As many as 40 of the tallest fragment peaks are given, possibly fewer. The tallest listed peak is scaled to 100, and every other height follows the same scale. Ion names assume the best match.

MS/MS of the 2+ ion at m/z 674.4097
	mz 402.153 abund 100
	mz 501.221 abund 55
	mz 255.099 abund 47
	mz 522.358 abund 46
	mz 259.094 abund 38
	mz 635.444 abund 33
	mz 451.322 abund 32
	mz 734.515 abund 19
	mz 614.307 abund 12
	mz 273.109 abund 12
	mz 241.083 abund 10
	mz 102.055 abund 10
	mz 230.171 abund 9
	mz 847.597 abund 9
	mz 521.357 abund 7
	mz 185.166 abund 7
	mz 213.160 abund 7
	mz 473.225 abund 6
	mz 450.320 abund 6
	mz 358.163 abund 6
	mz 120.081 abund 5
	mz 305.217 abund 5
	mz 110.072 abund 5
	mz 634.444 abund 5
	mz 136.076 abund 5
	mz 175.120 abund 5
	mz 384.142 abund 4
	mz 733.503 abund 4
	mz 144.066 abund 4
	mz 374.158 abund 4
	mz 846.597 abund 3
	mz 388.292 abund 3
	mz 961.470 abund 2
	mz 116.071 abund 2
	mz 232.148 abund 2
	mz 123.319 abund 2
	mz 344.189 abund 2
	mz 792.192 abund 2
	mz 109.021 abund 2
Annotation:
451.32  y1
522.36  y2
635.44  y3
734.52  y4
847.60  y5
144.07  b1
273.11  b2
402.15  b3
501.22  b4
614.31  b5
255.10  b2-H2O
384.14  b3-H2O
116.07  a1
374.16  a3
473.23  a4
185.17  internal-VI-CO
213.16  internal-VI
241.08  internal-EE-H2O
259.09  internal-EE
358.16  internal-EEV
102.06  imm. E
305.22  whole tag
Matches: {"[Acetyl]-TEEVIVIAK[TMTpro]": 0.99}
Modified residues: acetylation on the N-terminus and a TMTpro tag on K9 | Elemental formula: C55[13C]7H107N11[15N]2O19 | Calculated mass: 1346.7982 Da | Precursor error: +4.9 ppm | Matched intensity: 87% | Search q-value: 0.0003 | Source protein: Cytoplasmic protein NCK2 (Nck2, O55033) | Organism: Mus musculus | Precursor neutral mass: 1346.805 Da

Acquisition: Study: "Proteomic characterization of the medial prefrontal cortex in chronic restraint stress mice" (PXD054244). The sample material stems from Mus musculus. Sample details: material: medial prefrontal cortex. Digestion was done with trypsin. Analysis was carried out on Orbitrap Fusion Lumos.